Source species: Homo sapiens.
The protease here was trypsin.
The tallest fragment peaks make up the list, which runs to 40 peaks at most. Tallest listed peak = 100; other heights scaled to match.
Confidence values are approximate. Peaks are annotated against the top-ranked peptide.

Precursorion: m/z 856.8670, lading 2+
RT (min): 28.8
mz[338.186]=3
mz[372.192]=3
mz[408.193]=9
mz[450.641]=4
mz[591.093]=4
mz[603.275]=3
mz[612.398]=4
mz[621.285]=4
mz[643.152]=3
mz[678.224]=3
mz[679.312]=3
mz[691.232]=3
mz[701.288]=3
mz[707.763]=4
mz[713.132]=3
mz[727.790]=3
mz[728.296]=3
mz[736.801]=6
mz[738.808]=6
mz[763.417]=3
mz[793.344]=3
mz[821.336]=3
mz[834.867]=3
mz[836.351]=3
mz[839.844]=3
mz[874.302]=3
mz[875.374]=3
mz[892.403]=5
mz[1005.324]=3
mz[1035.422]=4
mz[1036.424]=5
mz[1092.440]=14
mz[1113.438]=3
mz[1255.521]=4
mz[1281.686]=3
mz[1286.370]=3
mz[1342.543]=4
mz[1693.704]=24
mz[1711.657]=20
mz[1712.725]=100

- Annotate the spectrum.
  408.193 [y3]; 821.336 [y6]; 1035.422 [y8]; 1092.440 [y9]; 1255.521 [y10]; 1342.543 [y11]; 621.285 [b5]; 793.344 [b7]; 892.403 [b8]; 727.790 [y12-17(2+)]; 603.275 [b5-18]; 875.374 [b8-17]; 1712.725 [precursor]; 728.296 [y12-17(2+) isotope]; 1036.424 [y8 isotope]

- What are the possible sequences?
  IQESYGDVY(ph)GIC(cam)TK (firm, 99%)

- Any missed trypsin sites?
  No missed sites.

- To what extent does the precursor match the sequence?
  +1.7 ppm, based on a calculated m/z of 856.8655.

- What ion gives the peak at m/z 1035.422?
  You are looking at y8 at m/z 1035.422, which corresponds to the last 8 residues (DVYGICTK), charge 1+.

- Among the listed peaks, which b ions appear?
  b5, b7 and b8.